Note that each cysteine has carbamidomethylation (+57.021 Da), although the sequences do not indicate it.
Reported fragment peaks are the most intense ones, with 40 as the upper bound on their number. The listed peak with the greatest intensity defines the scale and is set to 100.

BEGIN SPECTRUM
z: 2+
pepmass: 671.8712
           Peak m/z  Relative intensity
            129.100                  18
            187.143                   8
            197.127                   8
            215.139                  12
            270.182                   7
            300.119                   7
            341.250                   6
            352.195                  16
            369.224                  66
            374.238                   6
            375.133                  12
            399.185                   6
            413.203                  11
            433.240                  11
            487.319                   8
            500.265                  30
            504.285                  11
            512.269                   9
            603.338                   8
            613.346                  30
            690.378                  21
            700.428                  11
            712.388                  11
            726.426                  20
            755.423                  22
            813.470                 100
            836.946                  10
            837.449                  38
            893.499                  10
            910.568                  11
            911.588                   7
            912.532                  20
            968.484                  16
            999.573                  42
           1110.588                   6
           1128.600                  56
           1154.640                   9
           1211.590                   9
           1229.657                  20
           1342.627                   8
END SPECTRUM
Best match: ITESVSLLMPPR
Confidence: almost certain, 99%
Formula: C59H103N15O18S
Calculated monoisotopic mass: 1341.7326 Da
Share of listed intensity explained: 63%
Backbone bonds with an ion: 9 of 11
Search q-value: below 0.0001
Measured neutral mass: 1341.728 Da
Matched peaks:
369.224	y_3 +PPR
500.265	y_4 +M
613.346	y_5 +L
726.426	y_6 +L
813.470	y_7 +S
912.532	y_8 +V
999.573	y_9 +S
1128.600	y_10 +E
1229.657	y_11 +T
215.139	b_2 +IT
352.195	y_3-NH3
1110.588	y_10-H2O
197.127	b_2-H2O
413.203	b_4-H2O
512.269	b_5-H2O
712.388	b_7-H2O
187.143	a_2

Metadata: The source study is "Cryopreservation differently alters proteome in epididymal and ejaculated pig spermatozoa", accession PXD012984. The origin of the sample is Sus scrofa domesticus. Sample conditions: material: spermatozoa. The peptides result from digestion with trypsin. For these measurements the instrument was TripleTOF 5600.